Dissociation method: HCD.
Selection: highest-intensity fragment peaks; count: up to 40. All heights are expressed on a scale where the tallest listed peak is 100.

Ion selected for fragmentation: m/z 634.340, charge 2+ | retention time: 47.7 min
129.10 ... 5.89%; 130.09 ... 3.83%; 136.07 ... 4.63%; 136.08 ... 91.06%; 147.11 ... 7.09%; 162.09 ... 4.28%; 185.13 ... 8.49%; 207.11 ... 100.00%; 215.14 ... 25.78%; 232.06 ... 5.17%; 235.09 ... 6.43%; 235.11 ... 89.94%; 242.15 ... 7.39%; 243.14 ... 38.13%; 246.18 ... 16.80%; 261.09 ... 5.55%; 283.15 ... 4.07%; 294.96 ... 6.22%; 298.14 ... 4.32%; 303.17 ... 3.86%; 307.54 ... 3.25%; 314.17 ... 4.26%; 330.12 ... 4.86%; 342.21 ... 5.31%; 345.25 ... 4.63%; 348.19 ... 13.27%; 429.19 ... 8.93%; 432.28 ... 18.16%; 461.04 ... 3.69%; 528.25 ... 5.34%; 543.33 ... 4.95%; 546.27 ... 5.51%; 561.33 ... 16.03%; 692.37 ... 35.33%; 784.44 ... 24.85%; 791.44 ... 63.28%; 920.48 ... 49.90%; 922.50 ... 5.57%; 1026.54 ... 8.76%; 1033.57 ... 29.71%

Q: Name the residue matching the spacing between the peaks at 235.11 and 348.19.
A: The two peaks differ by 113.08; this matches leucine or isoleucine (L/I), residue mass 113.08.

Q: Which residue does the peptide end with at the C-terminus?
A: It is lysine (K).

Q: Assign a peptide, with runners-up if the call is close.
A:
1) YALEVMESVVK, probability 0.99

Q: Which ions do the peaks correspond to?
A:
147.11,y(1)
246.18,y(2)
345.25,y(3)
432.28,y(4)
561.33,y(5)
692.37,y(6)
791.44,y(7)
920.48,y(8)
1033.57,y(9)
235.11,b(2)
348.19,b(3)
129.10,y(1)-18
130.09,y(1)-17
207.11,a(2)
185.13,int(AL)
215.14,int(LE-28)
243.14,int(LE)
261.09,int(ME)
314.17,int(ALE)
342.21,int(LEV)
136.08,immonium Y

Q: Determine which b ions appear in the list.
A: b2 and b3.

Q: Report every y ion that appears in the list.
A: y1, y2, y3, y4, y5, y6, y7, y8 and y9.